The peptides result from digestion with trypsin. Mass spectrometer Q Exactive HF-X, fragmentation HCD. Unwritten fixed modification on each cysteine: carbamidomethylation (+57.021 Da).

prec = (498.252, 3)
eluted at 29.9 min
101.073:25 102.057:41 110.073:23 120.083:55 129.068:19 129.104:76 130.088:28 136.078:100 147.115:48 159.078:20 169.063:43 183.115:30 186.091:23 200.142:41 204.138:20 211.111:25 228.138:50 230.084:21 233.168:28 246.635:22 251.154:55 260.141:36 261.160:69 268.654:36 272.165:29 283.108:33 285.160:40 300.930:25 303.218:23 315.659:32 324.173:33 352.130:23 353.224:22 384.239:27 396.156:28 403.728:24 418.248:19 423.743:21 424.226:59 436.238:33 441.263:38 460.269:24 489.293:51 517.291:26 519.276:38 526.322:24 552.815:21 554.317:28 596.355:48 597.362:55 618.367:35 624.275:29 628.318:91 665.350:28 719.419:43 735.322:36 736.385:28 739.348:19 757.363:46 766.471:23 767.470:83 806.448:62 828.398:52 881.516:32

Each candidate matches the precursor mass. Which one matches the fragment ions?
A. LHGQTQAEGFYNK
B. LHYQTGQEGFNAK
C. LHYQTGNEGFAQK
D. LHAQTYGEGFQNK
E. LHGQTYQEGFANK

Answer: A

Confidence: 99%
Peak labels:
Q immonium 101.073
E immonium 102.057
H immonium 110.073
F immonium 120.083
y(1)-H2O 129.104
y(1)-NH3 130.088
Y immonium 136.078
y(1) 147.115
b(2) 251.154
b(5)-H2O²⁺ 260.141
y(2) 261.160
b(6)-H2O²⁺ 324.173
y(3) 424.226
b(4) 436.238
b(5)-H2O 519.276
y(5) 628.318
b(6) 665.350
b(7) 736.385
y(6)-H2O 739.348
y(6) 757.363
y(7) 828.398
Apparently also in the isolation window: EGNSANLSTSIDRK (3+, m/z 497.93): y(2) 303.218, y(3) 418.248, y(5) 618.367, y(6) 719.419, y(7) 806.448